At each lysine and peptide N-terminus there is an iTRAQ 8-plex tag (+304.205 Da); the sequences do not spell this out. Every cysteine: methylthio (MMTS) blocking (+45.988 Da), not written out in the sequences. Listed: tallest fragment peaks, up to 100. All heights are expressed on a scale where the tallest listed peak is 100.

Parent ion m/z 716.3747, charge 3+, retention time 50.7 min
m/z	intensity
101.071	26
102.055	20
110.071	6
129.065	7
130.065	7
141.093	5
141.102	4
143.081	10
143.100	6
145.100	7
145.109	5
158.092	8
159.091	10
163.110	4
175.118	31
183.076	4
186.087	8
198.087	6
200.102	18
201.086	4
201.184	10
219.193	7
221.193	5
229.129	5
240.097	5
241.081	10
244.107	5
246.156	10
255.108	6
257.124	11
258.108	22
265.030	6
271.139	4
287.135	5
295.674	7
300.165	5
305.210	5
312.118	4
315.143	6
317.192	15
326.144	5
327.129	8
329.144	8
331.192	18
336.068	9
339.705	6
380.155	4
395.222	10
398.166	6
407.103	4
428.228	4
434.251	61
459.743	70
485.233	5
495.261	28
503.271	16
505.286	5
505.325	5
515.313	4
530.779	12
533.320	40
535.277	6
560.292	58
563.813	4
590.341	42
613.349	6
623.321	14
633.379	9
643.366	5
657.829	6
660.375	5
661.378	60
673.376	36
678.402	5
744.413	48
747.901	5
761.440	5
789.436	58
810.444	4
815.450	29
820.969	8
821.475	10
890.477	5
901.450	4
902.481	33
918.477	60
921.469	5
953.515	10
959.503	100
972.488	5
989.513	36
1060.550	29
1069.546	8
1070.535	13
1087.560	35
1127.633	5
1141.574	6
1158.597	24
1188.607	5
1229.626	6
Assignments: 959.503 -> y10, 434.251 -> b1, 918.477 -> b6, 661.378 -> b4, 789.436 -> b5, 560.292 -> y5, 744.413 -> y7, 590.341 -> b3, 533.320 -> b2, 673.376 -> y6, 989.513 -> b7, 1087.560 -> y11, 902.481 -> y9, 175.118 -> y1, 815.450 -> y8, 1060.550 -> b8, 101.071 -> imm. Q, 1158.597 -> y12, 258.108 -> int. QE, 102.055 -> imm. E, 200.102 -> int. AQ, 503.271 -> y4, 317.192 -> y3, 1070.535 -> y11-NH3, 257.124 -> int. GAQ, 143.081 -> int. AA, 159.091 -> imm. W, 246.156 -> y2, 158.092 -> y1-NH3, 186.087 -> int. QG, 1069.546 -> y11-H2O, 329.144 -> int. AQE, 129.065 -> int. GA, 1229.626 -> y13, 315.143 -> int. GWA, 535.277 -> y11-H2O^2, 1141.574 -> y12-NH3, 643.366 -> b4-H2O, 240.097 -> int. QE-H2O, 761.440 -> a5, 305.210 -> tag ion, 972.488 -> b7-NH3, 244.107 -> int. GW, 229.129 -> y2-NH3, 505.325 -> a2, 1188.607 -> b9, 300.165 -> y3-NH3, 287.135 -> int. GSAA, 183.076 -> int. EA-H2O, 201.086 -> int. EA, 901.450 -> b6-NH3, 271.139 -> int. AAQ, 515.313 -> b2-H2O, 428.228 -> int. ALGW
First choice: EVGAQEAAQGSAALGWAAR [99%]
Explained intensity: 73% | Bond coverage: 18 of 18 | Protein: cinnamyl-alcohol dehydrogenase (LOC123111914, A0A3B6LKD9) | Taxon: Triticum aestivum | Precursor neutral mass: 2146.102 Da | Order not fixed by the main ion series: none

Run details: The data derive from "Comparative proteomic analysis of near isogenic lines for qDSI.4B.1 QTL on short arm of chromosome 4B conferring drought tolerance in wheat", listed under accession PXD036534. This sample is of Triticum aestivum origin. The proteins had been digested by trypsin. Spectra were acquired on Q Exactive HF.